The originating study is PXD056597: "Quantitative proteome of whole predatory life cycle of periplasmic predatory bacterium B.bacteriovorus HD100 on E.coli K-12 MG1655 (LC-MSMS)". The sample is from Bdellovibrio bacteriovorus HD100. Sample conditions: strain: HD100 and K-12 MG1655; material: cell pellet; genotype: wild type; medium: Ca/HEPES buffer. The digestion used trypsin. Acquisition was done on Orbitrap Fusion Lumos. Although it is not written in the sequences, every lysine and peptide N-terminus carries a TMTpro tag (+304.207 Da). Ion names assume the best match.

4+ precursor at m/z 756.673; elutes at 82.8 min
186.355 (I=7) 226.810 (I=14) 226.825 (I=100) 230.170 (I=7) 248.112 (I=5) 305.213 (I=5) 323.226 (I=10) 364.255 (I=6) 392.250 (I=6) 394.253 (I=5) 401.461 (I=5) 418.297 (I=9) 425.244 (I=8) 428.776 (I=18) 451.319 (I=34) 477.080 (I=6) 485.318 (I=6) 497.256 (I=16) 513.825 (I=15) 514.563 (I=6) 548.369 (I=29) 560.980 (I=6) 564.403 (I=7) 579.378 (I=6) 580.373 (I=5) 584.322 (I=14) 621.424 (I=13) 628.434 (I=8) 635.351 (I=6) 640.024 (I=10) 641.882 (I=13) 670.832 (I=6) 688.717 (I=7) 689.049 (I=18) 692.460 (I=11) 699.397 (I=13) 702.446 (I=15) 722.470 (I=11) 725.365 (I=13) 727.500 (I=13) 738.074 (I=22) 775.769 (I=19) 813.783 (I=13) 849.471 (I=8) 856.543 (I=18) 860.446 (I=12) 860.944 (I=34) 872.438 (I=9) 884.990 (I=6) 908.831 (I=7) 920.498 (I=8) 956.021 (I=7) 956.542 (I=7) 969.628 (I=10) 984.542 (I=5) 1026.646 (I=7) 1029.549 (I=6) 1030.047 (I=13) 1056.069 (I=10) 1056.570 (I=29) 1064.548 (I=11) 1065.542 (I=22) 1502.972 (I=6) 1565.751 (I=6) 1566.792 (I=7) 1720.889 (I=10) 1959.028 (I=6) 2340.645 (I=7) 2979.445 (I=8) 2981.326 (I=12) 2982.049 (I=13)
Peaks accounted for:
cleaved tag: 305.213
y1: 451.319
y2: 564.403
y8-NH3++: 584.322
y3: 621.424
b6++: 641.882
b7++: 699.397
y4: 722.470
b10++: 849.471
b11++: 884.990
b12++: 920.498
b13++: 956.021
b14++: 1029.549
b14++ 13C: 1030.047
Proposed sequence: TAPKFEDQATAAAM(ox)LMTGIK
Conf.: 80%
Next best: TAPKFEDQATAAAMLM(ox)TGIK (20%)
The fragments leave the site open.
From protein: ATP synthase subunit beta (atpD, Q6MGM7) | Protein positions: 118-137 | Precursor neutral mass: 3022.663 Da